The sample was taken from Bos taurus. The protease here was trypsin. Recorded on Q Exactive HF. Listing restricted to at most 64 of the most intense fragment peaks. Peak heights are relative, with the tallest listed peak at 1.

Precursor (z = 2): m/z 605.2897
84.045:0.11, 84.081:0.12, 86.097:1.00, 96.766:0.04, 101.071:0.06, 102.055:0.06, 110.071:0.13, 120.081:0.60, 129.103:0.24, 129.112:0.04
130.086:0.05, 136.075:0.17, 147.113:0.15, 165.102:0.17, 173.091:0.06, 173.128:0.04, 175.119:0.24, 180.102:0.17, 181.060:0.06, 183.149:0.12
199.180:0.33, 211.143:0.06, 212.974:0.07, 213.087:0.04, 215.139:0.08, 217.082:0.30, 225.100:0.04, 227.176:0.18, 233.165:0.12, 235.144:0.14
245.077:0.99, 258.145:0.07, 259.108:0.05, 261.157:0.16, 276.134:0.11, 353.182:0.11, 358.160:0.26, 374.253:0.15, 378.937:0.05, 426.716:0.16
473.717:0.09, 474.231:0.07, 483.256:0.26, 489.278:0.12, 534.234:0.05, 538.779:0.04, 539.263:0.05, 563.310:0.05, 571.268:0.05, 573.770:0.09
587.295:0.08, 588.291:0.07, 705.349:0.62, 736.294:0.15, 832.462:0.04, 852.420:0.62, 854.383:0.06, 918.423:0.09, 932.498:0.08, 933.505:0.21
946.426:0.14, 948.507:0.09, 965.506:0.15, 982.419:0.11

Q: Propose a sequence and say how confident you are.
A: DELFTDDKAR
Match confidence: 0.99

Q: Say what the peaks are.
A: imm E-H2O at 84.045; imm K-NH3 at 84.081; imm L/I at 86.097; imm E at 102.055; imm F at 120.081; y1 at 175.119; a2 at 217.082; internal LF-CO at 233.165; b2 at 245.077; internal LF at 261.157; y6^2 at 353.182; b3 at 358.160; y3 at 374.253; y7^2 at 426.716; y8^2 at 483.256; y4 at 489.278; y9-NH3^2 at 539.263; y6 at 705.349; y7 at 852.420; y8 at 965.506

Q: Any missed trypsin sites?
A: It contains 1, located after K8.

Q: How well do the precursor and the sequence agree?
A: Since the calculated m/z is 605.2909, the error works out to -2.1 ppm.